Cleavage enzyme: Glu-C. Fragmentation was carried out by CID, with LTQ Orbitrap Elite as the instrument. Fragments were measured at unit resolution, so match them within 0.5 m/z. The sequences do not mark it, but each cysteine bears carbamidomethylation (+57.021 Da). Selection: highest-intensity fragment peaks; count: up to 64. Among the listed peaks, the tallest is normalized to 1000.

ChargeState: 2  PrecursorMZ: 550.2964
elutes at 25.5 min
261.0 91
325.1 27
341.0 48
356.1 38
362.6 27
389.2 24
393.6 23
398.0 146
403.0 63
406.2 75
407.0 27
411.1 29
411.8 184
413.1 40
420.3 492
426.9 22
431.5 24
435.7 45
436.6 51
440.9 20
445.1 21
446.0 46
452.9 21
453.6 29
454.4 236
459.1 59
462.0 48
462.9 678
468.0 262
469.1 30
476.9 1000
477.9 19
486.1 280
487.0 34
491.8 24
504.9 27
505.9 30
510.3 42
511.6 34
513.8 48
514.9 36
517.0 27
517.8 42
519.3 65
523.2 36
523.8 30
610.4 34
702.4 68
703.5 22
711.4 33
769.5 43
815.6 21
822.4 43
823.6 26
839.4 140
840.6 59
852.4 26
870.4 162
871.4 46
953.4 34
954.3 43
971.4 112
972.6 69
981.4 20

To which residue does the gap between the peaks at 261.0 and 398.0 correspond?
The gap amounts to 137.0; the matching residue is histidine (H) at residue mass 137.1.

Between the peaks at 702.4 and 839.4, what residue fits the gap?
gap=137.0; residue=histidine (H); residue mass=137.1

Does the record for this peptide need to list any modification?
Nope.

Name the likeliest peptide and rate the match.
  KTTGRSAHIE (confidence 99%)

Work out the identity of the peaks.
[(261.0, "y2"), (398.0, "y3"), (870.4, "y8"), (971.4, "y9"), (486.1, "y9++"), (702.4, "b7"), (839.4, "b8"), (420.3, "b8++"), (476.9, "b9++"), (852.4, "y8-H2O"), (953.4, "y9-H2O"), (954.3, "y9-NH3"), (822.4, "b8-NH3"), (703.5, "b7 M+1"), (871.4, "y8 M+1"), (972.6, "y9 M+1")]